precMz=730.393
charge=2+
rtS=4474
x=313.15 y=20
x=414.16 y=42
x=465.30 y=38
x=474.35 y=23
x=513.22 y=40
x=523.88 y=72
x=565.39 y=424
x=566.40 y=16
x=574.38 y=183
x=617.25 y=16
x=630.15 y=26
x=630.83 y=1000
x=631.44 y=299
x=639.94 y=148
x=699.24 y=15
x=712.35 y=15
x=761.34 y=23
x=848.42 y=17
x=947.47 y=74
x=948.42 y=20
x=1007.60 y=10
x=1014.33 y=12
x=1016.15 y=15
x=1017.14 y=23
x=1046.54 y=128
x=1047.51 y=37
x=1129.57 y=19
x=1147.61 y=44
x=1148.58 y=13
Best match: (+304.21)-GQGTLSVVTMY (secure, 99%)
Mods: a TMTpro tag on the N-terminus
Formula: C58[13C]7H107N13[15N]2O20S
Calculated monoisotopic mass: 1458.7713 Da
Share of listed intensity explained: 29%
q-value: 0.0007
Taxon: Homo sapiens
Neutral mass: 1458.771 Da
Specificity: one end was not made by the enzyme
Fragment assignments: y2 = 313.15, y3 = 414.16, y4 = 513.22, b4-H2O = 630.15, b4-NH3 = 631.44, b5 = 761.34, b6 = 848.42, b7 = 947.47, b7+i = 948.42, b8 = 1046.54, b8+i = 1047.51, b9-H2O = 1129.57, b9 = 1147.61, b9+i = 1148.58

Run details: Taxon: Homo sapiens. Sample details: material: retina (macular punch inferior to fovea); mixed in multiplex: post-mortem interval 12 h and 18 h, 7 donors; fraction: high pH fraction 25% acetonitrile. Protease used: trypsin. Which instrument and fragmentation? Orbitrap Eclipse and CID. MS2 resolution: low (0.5 m/z tolerance).